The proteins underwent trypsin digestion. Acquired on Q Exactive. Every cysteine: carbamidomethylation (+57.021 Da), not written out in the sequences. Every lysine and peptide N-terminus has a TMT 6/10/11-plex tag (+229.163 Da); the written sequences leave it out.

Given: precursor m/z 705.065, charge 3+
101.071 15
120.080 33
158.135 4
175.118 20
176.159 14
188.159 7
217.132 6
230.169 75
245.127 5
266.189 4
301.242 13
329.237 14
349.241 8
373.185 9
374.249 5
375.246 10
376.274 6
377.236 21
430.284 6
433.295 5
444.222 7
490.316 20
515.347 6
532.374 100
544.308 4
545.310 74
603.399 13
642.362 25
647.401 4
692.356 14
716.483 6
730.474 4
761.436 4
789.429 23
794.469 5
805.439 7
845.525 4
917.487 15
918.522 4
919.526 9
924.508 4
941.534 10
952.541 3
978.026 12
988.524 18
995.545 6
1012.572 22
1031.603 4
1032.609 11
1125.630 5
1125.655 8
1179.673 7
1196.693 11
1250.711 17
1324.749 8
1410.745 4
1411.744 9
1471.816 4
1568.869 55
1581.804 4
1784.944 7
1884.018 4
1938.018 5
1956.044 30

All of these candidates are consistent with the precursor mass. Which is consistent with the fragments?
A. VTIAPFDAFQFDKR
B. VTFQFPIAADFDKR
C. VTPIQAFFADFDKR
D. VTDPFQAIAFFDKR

D (VTDPFQAIAFFDKR).

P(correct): 99%
Marked peaks:
y2 532.374
whole tag 230.169
b3 545.310
y11 1568.869
imm(F) 120.080
b4 642.362
b5 789.429
y6 1012.572
y1 175.118
b7 988.524
b6 917.487
imm(Q) 101.071
b1 329.237
a1 301.242
y8 1196.693
y5 941.534
internal PFQ 373.185
y7 1125.655
y9 1324.749
internal PFQA 444.222
y13 1784.944
y8-NH3 1179.673
b2 430.284
internal PF-CO 217.132
y2-NH3 515.347
y6-NH3 995.545
y4 794.469
internal PF 245.127
y5-NH3 924.508
b12 1581.804
y3 647.401
a5 761.436
y10 1471.816